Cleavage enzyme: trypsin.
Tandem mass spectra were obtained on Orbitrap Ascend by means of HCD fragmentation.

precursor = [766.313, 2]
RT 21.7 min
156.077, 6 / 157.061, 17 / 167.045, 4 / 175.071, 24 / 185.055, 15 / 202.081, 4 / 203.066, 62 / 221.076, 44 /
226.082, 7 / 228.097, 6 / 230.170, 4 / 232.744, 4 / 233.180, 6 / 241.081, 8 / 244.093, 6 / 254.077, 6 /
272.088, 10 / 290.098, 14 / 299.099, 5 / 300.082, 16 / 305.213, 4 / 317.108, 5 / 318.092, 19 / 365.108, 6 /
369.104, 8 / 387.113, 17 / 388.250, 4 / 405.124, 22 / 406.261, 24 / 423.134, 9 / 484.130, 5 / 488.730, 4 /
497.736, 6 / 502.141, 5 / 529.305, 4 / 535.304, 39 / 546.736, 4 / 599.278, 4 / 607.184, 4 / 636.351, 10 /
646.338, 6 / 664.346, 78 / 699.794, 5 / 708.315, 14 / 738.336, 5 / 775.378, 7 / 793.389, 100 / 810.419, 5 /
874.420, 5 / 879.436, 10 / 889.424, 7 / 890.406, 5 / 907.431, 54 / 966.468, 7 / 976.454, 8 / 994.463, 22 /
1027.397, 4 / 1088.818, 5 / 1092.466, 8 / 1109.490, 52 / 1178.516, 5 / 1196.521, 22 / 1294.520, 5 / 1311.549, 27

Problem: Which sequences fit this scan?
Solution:
* [TMTpro]-TEEENSDSDSD: very high

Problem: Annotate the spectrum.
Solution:
202.081	internal NS
203.066	y2-H2O+
221.076	y2+
226.082	internal EN-H2O
244.093	internal EN
272.088	internal SDS-H2O
290.098	internal SDS
299.099	internal NSD-H2O
305.213	cleaved tag
317.108	internal NSD
318.092	y3-H2O+
405.124	y4-H2O+
406.261	b1+
423.134	y4+
535.304	b2+
607.184	y6-H2O+
636.351	a3+
646.338	b3-H2O+
664.346	b3+
775.378	b4-H2O+
793.389	b4+
879.436	a5+
889.424	b5-H2O+
890.406	b5-NH3+
907.431	b5+
966.468	a6+
976.454	b6-H2O+
994.463	b6+
1092.466	b7-NH3+
1109.490	b7+
1178.516	b8-H2O+
1196.521	b8+
1294.520	b9-NH3+
1311.549	b9+

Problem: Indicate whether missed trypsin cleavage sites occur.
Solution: Missed sites: 0.

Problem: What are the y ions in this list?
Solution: y2 and y4.

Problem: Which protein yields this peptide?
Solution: CKLF-like MARVEL transmembrane domain-containing protein 3 (CMTM3, Q96MX0), residues 172 to 182.

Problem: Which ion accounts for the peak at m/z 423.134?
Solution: m/z 423.134 is identified as y4+, representing the last 4 residues (SDSD), charge 1+.